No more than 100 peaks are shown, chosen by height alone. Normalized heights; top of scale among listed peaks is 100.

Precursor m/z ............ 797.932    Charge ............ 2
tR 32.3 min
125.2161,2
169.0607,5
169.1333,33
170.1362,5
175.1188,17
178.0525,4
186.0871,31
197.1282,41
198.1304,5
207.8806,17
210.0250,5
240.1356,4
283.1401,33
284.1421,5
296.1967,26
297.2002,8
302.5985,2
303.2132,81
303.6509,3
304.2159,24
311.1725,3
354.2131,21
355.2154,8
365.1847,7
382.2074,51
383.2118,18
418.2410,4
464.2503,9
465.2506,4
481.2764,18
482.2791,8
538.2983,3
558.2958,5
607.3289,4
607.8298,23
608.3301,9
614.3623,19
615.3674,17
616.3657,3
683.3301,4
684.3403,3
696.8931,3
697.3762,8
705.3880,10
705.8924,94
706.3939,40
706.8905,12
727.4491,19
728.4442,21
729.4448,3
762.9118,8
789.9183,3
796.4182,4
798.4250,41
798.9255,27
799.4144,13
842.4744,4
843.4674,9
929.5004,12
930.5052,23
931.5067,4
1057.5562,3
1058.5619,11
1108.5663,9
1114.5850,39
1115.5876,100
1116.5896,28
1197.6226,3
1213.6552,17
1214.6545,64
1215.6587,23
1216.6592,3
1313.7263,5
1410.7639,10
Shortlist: {"ANPVVGQSDLPVDKR": "99%"}
Mods: none; Monoisotopic mass: 1593.8475 Da; Intensity explained: 47%; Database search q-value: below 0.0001; Observed mass: 1593.849 Da; Residues the ladder does not order: A1-N2, P11-V12
Explained peaks:
- 303.2132: y2+
- 382.2074: b4+
- 197.1282: int(PV)
- 1114.5850: y10+
- 283.1401: b3+
- 169.1333: int(PV-CO)
- 186.0871: b2+
- 296.1967: int(PVV)
- 304.2159: y2+ isotope
- 354.2131: a4+
- 614.3623: y5+
- 727.4491: y6+
- 481.2764: b5+
- 383.2118: b4+ isotope
- 175.1188: y1+
- 1213.6552: y11+
- 929.5004: y8+
- 705.3880: y13++
- 464.2503: b5-NH3+
- 297.2002: int(PVV) isotope
- 482.2791: b5+ isotope
- 355.2154: a4+ isotope
- 365.1847: b4-NH3+
- 284.1421: b3+ isotope
- 169.0607: b2-NH3+
- 198.1304: int(PV) isotope
- 170.1362: int(PV-CO) isotope
- 465.2506: b5-NH3+ isotope
- 607.3289: y11++
- 842.4744: y7+
- 418.2410: y3+
- 538.2983: b6+
- 1057.5562: y9+
- 311.1725: int(NPV)

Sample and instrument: Taxonomy: Amycolatopsis mediterranei S699. Recorded for this sample: material: cells. Proteins were subjected to digestion with trypsin. The instrument was Q Exactive.